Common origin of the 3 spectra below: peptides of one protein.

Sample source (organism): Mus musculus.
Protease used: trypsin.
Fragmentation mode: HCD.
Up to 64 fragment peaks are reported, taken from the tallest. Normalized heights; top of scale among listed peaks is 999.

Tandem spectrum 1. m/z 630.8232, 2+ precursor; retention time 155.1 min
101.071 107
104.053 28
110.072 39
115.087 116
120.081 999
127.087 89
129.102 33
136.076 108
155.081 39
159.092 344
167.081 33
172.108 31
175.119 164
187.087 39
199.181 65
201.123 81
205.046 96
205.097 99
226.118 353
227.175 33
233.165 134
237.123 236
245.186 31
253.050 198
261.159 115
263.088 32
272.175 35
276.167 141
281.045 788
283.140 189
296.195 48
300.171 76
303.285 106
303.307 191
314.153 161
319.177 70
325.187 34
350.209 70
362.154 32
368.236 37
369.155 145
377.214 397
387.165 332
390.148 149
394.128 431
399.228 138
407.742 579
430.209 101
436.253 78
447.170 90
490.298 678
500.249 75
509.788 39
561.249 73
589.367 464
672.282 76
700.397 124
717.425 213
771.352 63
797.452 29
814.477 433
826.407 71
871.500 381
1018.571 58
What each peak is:
175.119 → y1
276.167 → y2
377.214 → y3
490.298 → y4
589.367 → y5
717.425 → y6
814.477 → y7
407.742 → y7^2
871.500 → y8
436.253 → y8^2
1018.571 → y9
509.788 → y9^2
390.148 → b3
447.170 → b4
672.282 → b6
771.352 → b7
700.397 → y6-NH3
350.209 → y6-H2O^2
797.452 → y7-NH3
399.228 → y7-NH3^2
362.154 → a3
127.087 → internal GP-CO
155.081 → internal GP
205.097 → internal FG
226.118 → internal PQ
283.140 → internal GPQ
325.187 → internal PQV
430.209 → internal FGPQ
101.071 → imm Q
104.053 → imm M
120.081 → imm F
Best candidate: [Gln->pyro-Glu]-QMFGPQVLTTR
Chance of being right: 99%

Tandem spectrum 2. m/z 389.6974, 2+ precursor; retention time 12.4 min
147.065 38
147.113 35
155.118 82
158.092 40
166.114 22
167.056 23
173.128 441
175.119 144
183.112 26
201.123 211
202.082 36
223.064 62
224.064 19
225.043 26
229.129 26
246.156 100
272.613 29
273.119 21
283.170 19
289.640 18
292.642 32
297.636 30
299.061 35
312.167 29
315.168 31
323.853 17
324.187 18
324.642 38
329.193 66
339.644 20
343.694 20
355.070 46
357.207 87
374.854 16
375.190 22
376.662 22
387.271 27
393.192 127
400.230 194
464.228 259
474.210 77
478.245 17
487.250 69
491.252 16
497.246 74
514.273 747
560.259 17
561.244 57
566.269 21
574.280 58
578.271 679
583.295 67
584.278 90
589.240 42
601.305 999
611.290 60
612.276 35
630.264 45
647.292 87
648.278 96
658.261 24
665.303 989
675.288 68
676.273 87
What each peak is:
175.119 → y1
246.156 → y2
393.192 → y3
464.228 → y4
578.271 → y5
289.640 → y5^2
665.303 → y6
201.123 → b2
315.168 → b3
158.092 → y1-NH3
229.129 → y2-NH3
329.193 → y3-CH4SO
400.230 → y4-CH4SO
514.273 → y5-CH4SO
561.244 → y5-NH3
601.305 → y6-CH4SO
647.292 → y6-H2O
648.278 → y6-NH3
324.642 → y6-NH3^2
183.112 → b2-H2O
173.128 → a2
202.082 → internal SN
273.119 → internal SNA
Best candidate: LSNAM[Oxidation]AR
Chance of being right: 99%

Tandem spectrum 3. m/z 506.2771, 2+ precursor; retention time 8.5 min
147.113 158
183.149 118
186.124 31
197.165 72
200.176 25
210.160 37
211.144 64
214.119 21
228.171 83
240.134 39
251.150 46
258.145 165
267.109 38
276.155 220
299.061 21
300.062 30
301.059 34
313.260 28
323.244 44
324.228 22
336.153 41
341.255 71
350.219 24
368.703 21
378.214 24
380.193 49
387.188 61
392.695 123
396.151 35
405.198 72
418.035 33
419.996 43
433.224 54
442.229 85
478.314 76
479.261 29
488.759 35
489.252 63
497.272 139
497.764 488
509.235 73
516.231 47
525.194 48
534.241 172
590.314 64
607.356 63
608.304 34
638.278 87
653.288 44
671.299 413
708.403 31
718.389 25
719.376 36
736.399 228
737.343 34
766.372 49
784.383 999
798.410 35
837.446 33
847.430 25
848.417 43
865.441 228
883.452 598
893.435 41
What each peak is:
147.113 → y1
276.155 → y2
405.198 → y3
534.241 → y4
671.299 → y5
336.153 → y5^2
784.383 → y6
392.695 → y6^2
883.452 → y7
442.229 → y7^2
228.171 → b2
341.255 → b3
478.314 → b4
607.356 → b5
736.399 → b6
368.703 → b6^2
865.441 → b7
433.224 → b7^2
258.145 → y2-H2O
387.188 → y3-H2O
516.231 → y4-H2O
653.288 → y5-H2O
766.372 → y6-H2O
210.160 → b2-H2O
211.144 → b2-NH3
323.244 → b3-H2O
324.228 → b3-NH3
718.389 → b6-H2O
719.376 → b6-NH3
847.430 → b7-H2O
848.417 → b7-NH3
200.176 → a2
313.260 → a3
708.403 → a6
837.446 → a7
497.272 → prec-H2O^2
497.764 → prec-NH3^2
251.150 → internal LH
267.109 → internal HE
350.219 → internal VLH
380.193 → internal LHE
396.151 → internal HEE
479.261 → internal VLHE
509.235 → internal LHEE
525.194 → internal HEEE
Best candidate: KVLHEEEK
Chance of being right: 99%

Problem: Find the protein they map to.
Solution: G protein pathway suppressor 2 (Gps2, Q921N8).

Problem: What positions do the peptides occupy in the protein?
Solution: LSNAMAR (10-16), KVLHEEEK (92-99), QMFGPQVLTTR (152-162).

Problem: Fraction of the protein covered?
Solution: The protein has 327 residues and they cover 26 of them (8%).